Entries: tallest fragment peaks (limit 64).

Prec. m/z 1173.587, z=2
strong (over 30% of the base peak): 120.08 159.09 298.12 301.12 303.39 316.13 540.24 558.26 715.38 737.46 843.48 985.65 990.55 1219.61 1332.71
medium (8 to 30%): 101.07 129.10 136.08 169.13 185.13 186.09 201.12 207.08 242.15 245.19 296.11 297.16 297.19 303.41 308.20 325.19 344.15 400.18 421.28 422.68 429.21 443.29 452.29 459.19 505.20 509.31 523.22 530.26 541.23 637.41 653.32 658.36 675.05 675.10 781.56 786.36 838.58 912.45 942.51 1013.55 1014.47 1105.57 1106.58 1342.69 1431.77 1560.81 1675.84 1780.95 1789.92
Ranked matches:
- GTDGQVIDEVINDFKGPGIALGM 99%
PTMs: none
Calculated mass: 2345.1573 Da
Intensity explained: 45%
Bonds covered: 13 of 22
Neutral mass: 2345.159 Da
Annotation:
imm(Q): 101.07
imm(F): 120.08
y2: 207.08
GIA internal: 242.15
DGQ internal: 301.12
GPGI internal: 325.19
DEV internal: 344.15
DGQV internal: 400.18
PGIAL internal: 452.29
b5: 459.19
PGIALG internal: 509.31
a6: 530.26
b6-H2O: 540.24
b6-NH3: 541.23
b6: 558.26
b7-H2O: 653.32
y7: 658.36
y8: 715.38
b8: 786.36
y9: 843.48
y10: 990.55
b10: 1014.47
y11: 1105.57
y11 M+1: 1106.58
y12: 1219.61
y13: 1332.71
y14: 1431.77
y15: 1560.81
y16: 1675.84

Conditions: Sample origin: Drosophila melanogaster. Proteins were digested with trypsin. Acquired with HCD fragmentation.